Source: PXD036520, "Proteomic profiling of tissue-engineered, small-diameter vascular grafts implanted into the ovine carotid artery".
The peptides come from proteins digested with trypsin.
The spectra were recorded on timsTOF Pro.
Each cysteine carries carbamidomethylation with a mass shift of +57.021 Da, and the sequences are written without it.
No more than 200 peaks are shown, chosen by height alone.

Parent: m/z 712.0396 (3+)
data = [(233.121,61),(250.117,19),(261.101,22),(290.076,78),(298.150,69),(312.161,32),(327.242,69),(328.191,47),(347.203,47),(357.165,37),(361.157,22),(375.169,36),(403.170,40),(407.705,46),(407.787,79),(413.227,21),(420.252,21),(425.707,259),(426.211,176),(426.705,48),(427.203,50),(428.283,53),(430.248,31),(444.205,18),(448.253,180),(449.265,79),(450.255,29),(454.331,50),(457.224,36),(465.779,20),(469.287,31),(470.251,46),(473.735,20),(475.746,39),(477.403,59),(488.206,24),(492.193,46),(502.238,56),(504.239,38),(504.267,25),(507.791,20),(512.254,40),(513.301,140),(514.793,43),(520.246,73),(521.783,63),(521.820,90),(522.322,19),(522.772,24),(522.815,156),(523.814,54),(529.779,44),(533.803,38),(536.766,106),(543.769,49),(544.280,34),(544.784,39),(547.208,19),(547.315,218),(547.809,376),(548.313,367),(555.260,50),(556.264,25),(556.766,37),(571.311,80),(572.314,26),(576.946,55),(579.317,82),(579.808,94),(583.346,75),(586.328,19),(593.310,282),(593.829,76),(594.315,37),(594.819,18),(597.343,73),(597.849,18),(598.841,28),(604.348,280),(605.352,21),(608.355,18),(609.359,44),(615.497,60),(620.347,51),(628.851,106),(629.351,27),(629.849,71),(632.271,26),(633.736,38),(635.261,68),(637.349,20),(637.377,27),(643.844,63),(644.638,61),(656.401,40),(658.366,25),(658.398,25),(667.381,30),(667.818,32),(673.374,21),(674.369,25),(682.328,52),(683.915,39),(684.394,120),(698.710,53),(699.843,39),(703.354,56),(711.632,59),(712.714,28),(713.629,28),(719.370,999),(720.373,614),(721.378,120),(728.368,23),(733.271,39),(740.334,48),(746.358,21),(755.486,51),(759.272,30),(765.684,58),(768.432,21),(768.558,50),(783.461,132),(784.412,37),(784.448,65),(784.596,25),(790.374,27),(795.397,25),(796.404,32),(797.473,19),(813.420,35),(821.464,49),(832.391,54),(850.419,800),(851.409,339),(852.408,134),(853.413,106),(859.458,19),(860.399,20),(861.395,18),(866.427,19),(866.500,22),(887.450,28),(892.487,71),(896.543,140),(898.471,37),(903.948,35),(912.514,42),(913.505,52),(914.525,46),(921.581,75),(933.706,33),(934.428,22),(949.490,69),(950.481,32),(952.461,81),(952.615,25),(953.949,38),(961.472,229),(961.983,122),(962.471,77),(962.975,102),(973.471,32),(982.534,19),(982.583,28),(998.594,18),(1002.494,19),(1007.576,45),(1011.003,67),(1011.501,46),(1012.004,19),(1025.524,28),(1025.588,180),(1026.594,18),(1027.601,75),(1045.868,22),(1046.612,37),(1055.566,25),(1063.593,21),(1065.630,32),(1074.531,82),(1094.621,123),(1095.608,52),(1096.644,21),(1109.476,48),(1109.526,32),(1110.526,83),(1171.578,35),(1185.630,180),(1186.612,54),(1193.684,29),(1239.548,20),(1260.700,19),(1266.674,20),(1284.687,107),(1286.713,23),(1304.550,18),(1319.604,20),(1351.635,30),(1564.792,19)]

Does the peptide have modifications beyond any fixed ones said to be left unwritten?
Yes, this peptide carries deamidation on N13.

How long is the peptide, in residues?
Number of residues: 19.

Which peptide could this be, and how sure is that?
LVDDKLVLECVMN[Deamidated]GVTATR [90%]

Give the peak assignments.
328.191 b3, 347.203 y3, 425.707 y8++, 426.211 y8++ iso1, 430.248 y4-H2O, 448.253 y4, 502.238 int VLEC, 513.301 b9++, 547.315 y5, 555.260 y10++, 571.311 b5, 572.314 b5 iso1, 586.328 y6-H2O, 593.310 b10++, 604.348 y6, 605.352 y6 iso1, 656.401 a6, 667.381 b6-NH3, 667.818 y12-NH3++, 684.394 b6, 699.843 b12-NH3++, 719.370 y7, 720.373 y7 iso1, 721.378 y7 iso2, 783.461 b7, 832.391 y8-H2O, 850.419 y8, 896.543 b8, 903.948 y16++, 949.490 y9, 952.461 y17-H2O++, 961.472 y17++, 961.983 y17++ iso1, 1002.494 y18-NH3++, 1007.576 b9-H2O, 1011.003 y18++, 1011.501 y18++ iso1, 1012.004 y18++ iso2, 1025.588 b9, 1026.594 b9 iso1, 1109.526 y10, 1185.630 b10, 1266.674 b11-H2O, 1284.687 b11, 1351.635 y12

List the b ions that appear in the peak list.
b3, b5, b6, b7, b8, b9, b10 and b11.

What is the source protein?
Cytosolic fatty-acid binding proteins domain-containing protein (JEQ12_019412, A0A836A3M4), residues 333 to 351; the same sequence is also encoded elsewhere (other genes: 1).